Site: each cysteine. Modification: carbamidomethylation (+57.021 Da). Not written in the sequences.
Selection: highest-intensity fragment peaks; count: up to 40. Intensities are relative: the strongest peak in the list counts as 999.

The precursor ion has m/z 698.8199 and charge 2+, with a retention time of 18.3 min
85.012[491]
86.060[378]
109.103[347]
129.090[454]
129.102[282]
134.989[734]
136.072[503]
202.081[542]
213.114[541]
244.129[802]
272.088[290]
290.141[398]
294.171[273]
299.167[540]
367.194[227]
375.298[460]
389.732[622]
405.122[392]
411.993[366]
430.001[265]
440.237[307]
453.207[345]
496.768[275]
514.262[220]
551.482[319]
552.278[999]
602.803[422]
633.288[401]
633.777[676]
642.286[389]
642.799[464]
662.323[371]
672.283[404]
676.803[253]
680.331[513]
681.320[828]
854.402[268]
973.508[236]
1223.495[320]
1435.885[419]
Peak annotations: [(86.060, "a1"), (136.072, "imm(Y)"), (290.141, "y2"), (299.167, "int(AQV)"), (405.122, "int(SSDD)"), (440.237, "y7²⁺"), (453.207, "y3"), (552.278, "y4"), (633.288, "y11-H2O²⁺"), (633.777, "y11-NH3²⁺"), (642.286, "y11²⁺"), (662.323, "y5-H2O"), (680.331, "y5")]
First choice: [+42.0106]-ASSDDKAQVYDR
Estimated probability: 99%
Competing matches: none
Theoretical neutral mass: 1395.6266 Da
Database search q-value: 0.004
Protein: Late embryogenesis abundant protein Lea14-A (L484_020339, W9RF40)
Protein positions: 2-13
Measured neutral mass: 1395.625 Da
Order not shown by the fragments: S2-D5, K6-A7, D11-R12

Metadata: The sample analysed here came from Morus alba. Recorded for this sample: material: suspension culture cells; extract: total protein, phenol extraction, tryptic digest. Proteolytic enzyme: trypsin. The instrument in this experiment was 6550 iFunnel Q-TOF LC/MS; ions were fragmented by CID.